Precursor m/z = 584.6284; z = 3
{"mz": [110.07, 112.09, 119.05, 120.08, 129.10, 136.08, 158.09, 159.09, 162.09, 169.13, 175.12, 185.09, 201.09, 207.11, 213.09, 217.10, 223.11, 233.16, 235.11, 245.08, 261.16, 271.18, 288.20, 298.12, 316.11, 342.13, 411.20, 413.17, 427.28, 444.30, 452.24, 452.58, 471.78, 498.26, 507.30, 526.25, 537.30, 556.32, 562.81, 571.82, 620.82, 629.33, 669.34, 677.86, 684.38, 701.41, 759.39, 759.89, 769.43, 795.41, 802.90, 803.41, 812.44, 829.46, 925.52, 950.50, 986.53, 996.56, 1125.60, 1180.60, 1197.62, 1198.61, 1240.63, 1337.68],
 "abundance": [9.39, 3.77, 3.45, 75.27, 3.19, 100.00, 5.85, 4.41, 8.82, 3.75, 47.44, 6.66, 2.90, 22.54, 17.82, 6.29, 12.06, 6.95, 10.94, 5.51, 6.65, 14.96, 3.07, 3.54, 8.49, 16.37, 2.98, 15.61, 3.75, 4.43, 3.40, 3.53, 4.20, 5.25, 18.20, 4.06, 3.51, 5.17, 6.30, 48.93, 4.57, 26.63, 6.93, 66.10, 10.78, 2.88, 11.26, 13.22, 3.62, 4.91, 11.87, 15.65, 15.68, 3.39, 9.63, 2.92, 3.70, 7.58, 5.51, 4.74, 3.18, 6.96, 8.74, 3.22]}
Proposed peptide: FSYPDEALQQELRR
Assignment confidence: near certain, 99%
Molecular formula: C77H118N22O25
Share of listed intensity explained: 85%
Bonds covered: 11 of 13
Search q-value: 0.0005
Source protein: Fructose-bisphosphate aldolase (O3P69_001660, A0AAW0UZ95)
Residues: 5-18
Organism: Scylla paramamosain
Peak labels: immonium R-NH3 = 112.09, immonium F = 120.08, immonium Y = 136.08, y1-NH3 = 158.09, y1 = 175.12, int. PD-CO = 185.09, int. EA = 201.09, a2 = 207.11, int. PD = 213.09, b2-H2O = 217.10, b2 = 235.11, int. DE = 245.08, int. DEA = 316.11, int. PDE = 342.13, int. PDEA = 413.17, y3-NH3 = 427.28, y3 = 444.30, y11+++ = 452.24, y11+++ isotope = 452.58, y7++ = 471.78, y8++ = 507.30, int. PDEAL = 526.25, y4-NH3 = 556.32, y9-H2O++ = 562.81, y9++ = 571.82, y10-NH3++ = 620.82, y10++ = 629.33, y11-NH3++ = 669.34, y11++ = 677.86, y5-NH3 = 684.38, y5 = 701.41, y12++ = 759.39, y12++ isotope = 759.89, y13++ = 802.90, y13++ isotope = 803.41, y6-NH3 = 812.44, y6 = 829.46, y7-NH3 = 925.52, y8-NH3 = 996.56, y9-NH3 = 1125.60, y10-NH3 = 1240.63, y11-NH3 = 1337.68

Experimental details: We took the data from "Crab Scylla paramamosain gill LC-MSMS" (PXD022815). Source organism: Scylla paramamosain. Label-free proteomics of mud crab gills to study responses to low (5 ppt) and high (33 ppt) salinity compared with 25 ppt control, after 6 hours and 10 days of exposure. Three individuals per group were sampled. Digest: trypsin. Fragmentation by HCD; spectra measured on Orbitrap Fusion Lumos.